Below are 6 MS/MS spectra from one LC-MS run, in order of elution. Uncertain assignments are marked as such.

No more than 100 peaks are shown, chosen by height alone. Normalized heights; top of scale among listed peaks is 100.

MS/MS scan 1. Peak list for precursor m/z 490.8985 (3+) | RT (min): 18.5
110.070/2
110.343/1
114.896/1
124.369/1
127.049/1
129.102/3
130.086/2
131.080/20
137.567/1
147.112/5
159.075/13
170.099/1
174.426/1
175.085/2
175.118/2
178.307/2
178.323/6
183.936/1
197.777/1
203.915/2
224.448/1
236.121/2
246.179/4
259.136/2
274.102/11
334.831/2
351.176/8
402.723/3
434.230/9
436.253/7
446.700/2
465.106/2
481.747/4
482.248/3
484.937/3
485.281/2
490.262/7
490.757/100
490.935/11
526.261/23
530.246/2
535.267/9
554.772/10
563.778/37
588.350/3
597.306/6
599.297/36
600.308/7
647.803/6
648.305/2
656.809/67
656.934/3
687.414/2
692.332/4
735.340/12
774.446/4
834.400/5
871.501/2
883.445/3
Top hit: SADAGW[Oxidation]GGRPGGNPR (fair, 75%)
Peak identities: 656.809 y(13)²⁺, 563.778 y(11)²⁺, 599.297 y(12)²⁺, 131.080 a(2), 159.075 b(2), 274.102 b(3), 434.230 y(9)²⁺, 535.267 y(10)²⁺, 597.306 y(6), 647.803 y(13)-H2O²⁺, 692.332 y(14)²⁺, 648.305 y(13)-H2O²⁺ 13C, 175.118 y(1)

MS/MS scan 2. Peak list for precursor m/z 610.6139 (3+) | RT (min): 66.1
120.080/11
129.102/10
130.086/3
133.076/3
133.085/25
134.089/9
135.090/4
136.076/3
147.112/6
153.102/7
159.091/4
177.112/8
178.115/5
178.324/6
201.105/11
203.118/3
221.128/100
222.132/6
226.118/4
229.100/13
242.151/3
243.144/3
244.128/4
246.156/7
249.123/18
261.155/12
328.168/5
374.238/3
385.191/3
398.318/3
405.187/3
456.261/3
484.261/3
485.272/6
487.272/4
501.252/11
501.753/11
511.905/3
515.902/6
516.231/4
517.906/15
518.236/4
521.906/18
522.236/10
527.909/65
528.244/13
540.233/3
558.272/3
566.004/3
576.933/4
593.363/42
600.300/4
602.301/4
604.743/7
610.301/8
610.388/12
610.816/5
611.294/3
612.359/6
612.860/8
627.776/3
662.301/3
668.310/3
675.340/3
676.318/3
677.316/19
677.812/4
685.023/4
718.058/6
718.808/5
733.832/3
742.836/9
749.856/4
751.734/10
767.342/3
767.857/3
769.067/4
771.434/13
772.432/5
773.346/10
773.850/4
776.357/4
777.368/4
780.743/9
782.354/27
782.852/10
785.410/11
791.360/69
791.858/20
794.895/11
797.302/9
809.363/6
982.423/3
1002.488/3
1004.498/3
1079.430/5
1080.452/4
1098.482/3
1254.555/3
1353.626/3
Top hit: TFPMVGVSSDPANELNK with an aluminium ion in place of three protons (+23.958 Da) (unlocalised) (good, 90%)
Peak identities: 221.128 a(2), 791.360 y(15)²⁺, 527.909 y(15)³⁺, 782.354 y(15)-H2O²⁺, 791.858 y(15)²⁺ 13C, 677.316 y(13)²⁺, 249.123 b(2), 528.244 y(15)³⁺ 13C, 261.155 y(2), 120.080 Imm-F, 782.852 y(15)-H2O²⁺ 13C, 129.102 y(1)-H2O, 742.836 y(14)²⁺, 809.363 y(7), 147.112 y(1), 222.132 a(2) 13C, 328.168 b(3)-H2O, 576.933 y(16)³⁺, 1080.452 y(10)-H2O, 677.812 y(13)²⁺ 13C, 244.128 y(2)-NH3, 484.261 int(PMVGV), 1254.555 y(12), 385.191 int(PMVG), 668.310 y(13)-H2O²⁺, 1098.482 y(10), 374.238 y(3), 1353.626 y(13), 733.832 y(14)-H2O²⁺, 558.272 b(5)-H2O, 130.086 y(1)-NH3, 243.144 y(2)-H2O, 405.187 y(7)²⁺, 627.776 y(12)²⁺

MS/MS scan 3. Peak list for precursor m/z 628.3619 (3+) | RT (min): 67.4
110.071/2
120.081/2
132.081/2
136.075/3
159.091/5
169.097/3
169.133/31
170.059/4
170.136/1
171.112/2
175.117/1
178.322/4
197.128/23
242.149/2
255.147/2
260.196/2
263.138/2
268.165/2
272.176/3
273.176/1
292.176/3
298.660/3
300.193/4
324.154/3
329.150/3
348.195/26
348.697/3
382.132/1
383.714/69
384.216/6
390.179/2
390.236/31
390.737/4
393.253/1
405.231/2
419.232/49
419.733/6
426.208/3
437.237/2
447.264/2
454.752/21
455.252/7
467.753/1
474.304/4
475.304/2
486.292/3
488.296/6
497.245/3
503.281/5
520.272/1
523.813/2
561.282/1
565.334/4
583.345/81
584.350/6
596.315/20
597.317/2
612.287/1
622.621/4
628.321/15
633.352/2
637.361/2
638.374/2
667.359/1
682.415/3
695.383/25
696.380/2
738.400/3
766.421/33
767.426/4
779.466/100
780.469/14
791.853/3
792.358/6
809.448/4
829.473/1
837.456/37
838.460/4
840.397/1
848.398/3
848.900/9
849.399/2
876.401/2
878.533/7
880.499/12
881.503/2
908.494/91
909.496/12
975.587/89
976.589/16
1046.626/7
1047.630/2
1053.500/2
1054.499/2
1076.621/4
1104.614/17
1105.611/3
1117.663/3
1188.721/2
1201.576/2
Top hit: RGPDAVVAAAPVPVPPELK (firm, 99%)
Explained intensity: 88%; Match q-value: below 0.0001
Peak identities: 779.466 y(7), 908.494 b(10), 975.587 y(9), 583.345 y(5), 383.714 b(8)²⁺, 419.232 b(9)²⁺, 837.456 b(9), 766.421 b(8), 390.236 y(7)²⁺, 169.133 int(PV-CO), 348.195 b(7)²⁺, 695.383 b(7), 197.128 int(PV), 454.752 b(10)²⁺, 596.315 b(6), 1104.614 b(12), 976.589 y(9) 13C, 780.469 y(7) 13C, 880.499 a(10), 909.496 b(10) 13C, 455.252 b(10)²⁺ 13C, 1046.626 y(10), 878.533 y(8), 584.350 y(5) 13C, 419.733 b(9)²⁺ 13C, 384.216 b(8)²⁺ 13C, 488.296 y(9)²⁺, 503.281 b(11)²⁺, 390.737 y(7)²⁺ 13C, 1076.621 a(12), 838.460 b(9) 13C, 767.426 b(8) 13C, 565.334 y(5)-H2O, 1105.611 b(12) 13C, 426.208 b(4), 486.292 y(4), 497.245 b(5), 324.154 int(PPE), 292.176 y(5)²⁺, 1117.663 y(11), 348.697 b(7)²⁺ 13C, 169.097 int(AP), 682.415 y(6), 298.660 b(6)²⁺, 437.237 int(PPEL), 242.149 int(VAA), 1047.630 y(10) 13C, 523.813 y(10)²⁺, 696.380 b(7) 13C, 881.503 a(10) 13C, 268.165 int(APV), 260.196 y(2), 171.112 int(AV), 597.317 b(6) 13C, 393.253 int(PVPV), 170.136 int(PV-CO) 13C, 520.272 int(PVPPE)

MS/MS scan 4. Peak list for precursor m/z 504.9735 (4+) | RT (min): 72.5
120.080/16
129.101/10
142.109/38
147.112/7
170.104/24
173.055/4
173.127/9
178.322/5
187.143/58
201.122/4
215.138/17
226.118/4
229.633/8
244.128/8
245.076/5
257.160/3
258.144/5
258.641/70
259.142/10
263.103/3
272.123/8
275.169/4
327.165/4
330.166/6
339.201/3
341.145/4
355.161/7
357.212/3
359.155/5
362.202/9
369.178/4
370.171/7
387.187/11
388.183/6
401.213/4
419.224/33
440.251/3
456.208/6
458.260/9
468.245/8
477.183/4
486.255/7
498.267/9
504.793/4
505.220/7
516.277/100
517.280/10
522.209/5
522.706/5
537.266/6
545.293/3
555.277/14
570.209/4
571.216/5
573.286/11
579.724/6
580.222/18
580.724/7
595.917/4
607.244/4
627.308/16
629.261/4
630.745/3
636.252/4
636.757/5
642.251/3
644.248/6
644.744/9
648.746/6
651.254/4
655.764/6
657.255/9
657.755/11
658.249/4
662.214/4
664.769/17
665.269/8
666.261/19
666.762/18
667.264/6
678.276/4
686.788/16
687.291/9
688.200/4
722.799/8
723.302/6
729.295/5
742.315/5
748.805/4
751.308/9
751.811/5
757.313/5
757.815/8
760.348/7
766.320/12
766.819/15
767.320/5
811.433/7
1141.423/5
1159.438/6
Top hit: TLDGVSIGNSLFDEPGSQK with an iron(III) ion in place of three protons (+52.911 Da); the site is not settled (good, 90%)
Peak identities: 516.277 y(5), 258.641 y(5)²⁺, 187.143 a(2), 419.224 y(4), 666.261 y(12)²⁺, 666.762 y(12)²⁺ 13C, 215.138 b(2), 120.080 Imm-F, 627.308 y(6)-H2O, 766.819 y(14)²⁺ 13C, 555.277 b(6)-H2O, 766.320 y(14)²⁺, 387.187 b(4), 657.755 y(12)-H2O²⁺ 13C, 573.286 b(6), 259.142 y(5)²⁺ 13C, 129.101 y(1)-H2O, 517.280 y(5) 13C, 498.267 y(5)-H2O, 362.202 y(3), 458.260 a(5), 173.127 int(SI-CO), 657.255 y(12)-H2O²⁺, 722.799 y(13)²⁺, 468.245 b(5)-H2O, 244.128 int(GVS), 757.815 y(14)-H2O²⁺ 13C, 272.123 int(DGV), 370.171 int(PGSQ), 147.112 y(1), 486.255 b(5), 667.264 y(12)²⁺ 13C2, 723.302 y(13)²⁺ 13C, 330.166 b(3), 767.320 y(14)²⁺ 13C2, 258.144 y(2)-NH3, 359.155 int(DGVS), 757.313 y(14)-H2O²⁺, 201.122 int(SI), 173.055 int(DG), 401.213 y(4)-H2O, 369.178 b(4)-H2O, 226.118 int(GVS-H2O), 275.169 y(2), 257.160 y(2)-H2O, 357.212 int(GVSI), 545.293 a(6)

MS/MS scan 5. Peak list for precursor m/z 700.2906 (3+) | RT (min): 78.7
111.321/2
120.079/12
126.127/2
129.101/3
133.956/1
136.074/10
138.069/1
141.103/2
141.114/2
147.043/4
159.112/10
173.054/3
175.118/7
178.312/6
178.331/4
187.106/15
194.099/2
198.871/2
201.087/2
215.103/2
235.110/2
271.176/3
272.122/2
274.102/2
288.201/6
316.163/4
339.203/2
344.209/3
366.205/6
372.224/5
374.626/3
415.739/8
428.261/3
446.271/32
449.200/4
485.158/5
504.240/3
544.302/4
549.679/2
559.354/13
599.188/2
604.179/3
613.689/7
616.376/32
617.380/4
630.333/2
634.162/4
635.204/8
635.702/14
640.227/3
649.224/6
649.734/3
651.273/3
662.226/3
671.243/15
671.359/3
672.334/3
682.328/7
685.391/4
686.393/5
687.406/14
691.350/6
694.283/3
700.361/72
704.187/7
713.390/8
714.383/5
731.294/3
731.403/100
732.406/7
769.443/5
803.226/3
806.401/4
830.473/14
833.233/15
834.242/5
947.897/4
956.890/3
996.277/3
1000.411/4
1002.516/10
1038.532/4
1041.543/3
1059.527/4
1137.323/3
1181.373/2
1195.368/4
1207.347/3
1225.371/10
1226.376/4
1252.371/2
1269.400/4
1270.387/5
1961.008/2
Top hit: VSFDMAEYTGDVDGLGTLR + an iron(III) ion in place of three protons (+52.911 Da) (site open) (good, 90%)
Peak identities: 731.403 y(7), 446.271 y(4), 616.376 y(6), 187.106 b(2), 833.233 b(7), 830.473 y(8), 559.354 y(5), 120.079 Imm-F, 136.074 Imm-Y, 159.112 a(2), 1002.516 y(10), 713.390 y(7)-H2O, 415.739 y(8)²⁺, 732.406 y(7) 13C, 175.118 y(1), 288.201 y(2), 366.205 y(7)²⁺, 372.224 y(3)-NH3, 714.383 y(7)-NH3, 834.242 b(7) 13C, 316.163 b(3)-H2O, 1269.400 b(11), 1000.411 y(18)²⁺, 449.200 b(4), 617.380 y(6) 13C, 651.273 b(6), 956.890 y(17)²⁺, 428.261 y(4)-H2O, 173.054 int(GD), 271.176 y(2)-NH3, 694.283 precursor-H2O³⁺, 215.103 int(DV), 272.122 int(GDV), 274.102 int(TGD)

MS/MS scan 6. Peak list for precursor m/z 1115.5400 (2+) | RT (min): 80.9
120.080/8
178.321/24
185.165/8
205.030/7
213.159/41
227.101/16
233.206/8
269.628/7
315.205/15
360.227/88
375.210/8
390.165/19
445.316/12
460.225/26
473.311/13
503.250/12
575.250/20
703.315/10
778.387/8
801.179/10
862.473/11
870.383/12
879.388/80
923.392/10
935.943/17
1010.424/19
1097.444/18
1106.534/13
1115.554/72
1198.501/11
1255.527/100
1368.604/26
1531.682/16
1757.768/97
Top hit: VLFLPEYIGTSSGYQN[Deamidated]NNRG (good, 95%)
Explained intensity: 77%; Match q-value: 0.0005
Peak identities: 1255.527 y(12), 1757.768 y(16), 360.227 b(3), 879.388 y(16)²⁺, 213.159 b(2), 460.225 y(4), 1368.604 y(13), 575.250 y(5), 390.165 int(PEY), 1010.424 y(9), 1531.682 y(14), 227.101 int(PE), 473.311 b(4), 1106.534 precursor-H2O²⁺, 870.383 y(16)-H2O²⁺, 445.316 a(4), 503.250 int(LPEY), 862.473 b(7), 1198.501 y(11), 703.315 y(6), 923.392 y(8), 120.080 Imm-F, 185.165 a(2)

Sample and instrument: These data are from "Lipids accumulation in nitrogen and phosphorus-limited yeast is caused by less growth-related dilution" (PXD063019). The study's record names Yarrowia lipolytica and Rhodotorula toruloides. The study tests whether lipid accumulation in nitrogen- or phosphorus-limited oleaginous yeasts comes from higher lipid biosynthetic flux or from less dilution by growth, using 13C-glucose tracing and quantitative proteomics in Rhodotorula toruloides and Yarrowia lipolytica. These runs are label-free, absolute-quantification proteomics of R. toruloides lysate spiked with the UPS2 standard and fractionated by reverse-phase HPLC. Experimental condition: strain: IFO0880; material: cells; method: label-free data-dependent acquisition, Orbitrap Fusion Lumos. Peptides were produced with trypsin as the protease. Frag. method: HCD.